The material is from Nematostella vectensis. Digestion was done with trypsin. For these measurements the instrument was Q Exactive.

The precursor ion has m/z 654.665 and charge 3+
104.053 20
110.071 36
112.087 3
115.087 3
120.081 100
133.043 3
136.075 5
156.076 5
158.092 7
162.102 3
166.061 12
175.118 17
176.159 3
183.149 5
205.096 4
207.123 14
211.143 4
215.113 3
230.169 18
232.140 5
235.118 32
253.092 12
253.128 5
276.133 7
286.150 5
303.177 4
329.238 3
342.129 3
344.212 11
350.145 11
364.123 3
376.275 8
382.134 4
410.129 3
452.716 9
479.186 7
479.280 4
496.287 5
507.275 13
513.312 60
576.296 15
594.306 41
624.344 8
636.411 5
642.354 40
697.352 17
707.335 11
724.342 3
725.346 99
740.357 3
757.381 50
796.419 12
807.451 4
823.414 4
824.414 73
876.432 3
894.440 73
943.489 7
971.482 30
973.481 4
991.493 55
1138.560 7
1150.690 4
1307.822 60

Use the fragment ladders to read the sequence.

The precursor sits at m/z 654.665 with charge 3+, so the neutral mass is 1960.973 Da.

Series: y; read from: C-terminus; start: water plus a proton (19.018):
y1 175.118: +156.100 = R
y2 232.140: +57.022 = G
y3 303.177: +71.037 = A
y5 513.312: +210.135 = maybe L/I + P; order not shown
y6 642.354: +129.042 = E
y7 757.381: +115.027 = D
y8 894.440: +137.059 = H
y9 991.493: +97.053 = P
y10 1138.560: +147.067 = F
The whole peptide (MH+) lies 823.42 above the last y ion, matching residues left unassigned

b ladder, read from the N-terminal end, beginning with a proton (1.007):
b1 344.212: +343.205 = N with the terminal +229.16
b2 507.275: +163.063 = Y
b3 594.306: +87.031 = S
b4 725.346: +131.040 = M
b5 824.414: +99.068 = V
b6 971.482: +147.068 = F

The steps fix (tmt)-NYSMVFPHDE<gap 210.135>AGR, where a mass stands for residues that they leave open.

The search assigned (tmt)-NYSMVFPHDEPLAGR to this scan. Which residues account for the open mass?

PL weighs 210.137, for the gap of 210.135.
Whole peptide: calculated 1960.967 Da, measured 1960.973.

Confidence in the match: 99%
Peak assignments:
ion	m/z
y1	175.118
y2	232.140
y3	303.177
y5	513.312
y6	642.354
y7	757.381
y8	894.440
y9	991.493
y10	1138.560
b1	344.212
b2	507.275
b3	594.306
b4	725.346
b5	824.414
b6	971.482
y1-NH3	158.092
y2-NH3	215.113
y3-NH3	286.150
y5-NH3	496.287
y6-H2O	624.344
y7-NH3	740.357
y8-H2O	876.432
y9-H2O	973.481
b3-H2O	576.296
b4-H2O	707.335
a2	479.280
a4	697.352
a5	796.419
a6	943.489
internal PL-CO	183.149
internal PH-CO	207.123
internal PL	211.143
internal PH	235.118
internal HD	253.092
internal DEP	342.129
internal PHD	350.145
internal HDE-H2O	364.123
internal HDE	382.134
internal PHDE	479.186
imm M	104.053
imm H	110.071
imm R-NH3	112.087
imm F	120.081
imm Y	136.075
intact tag	230.169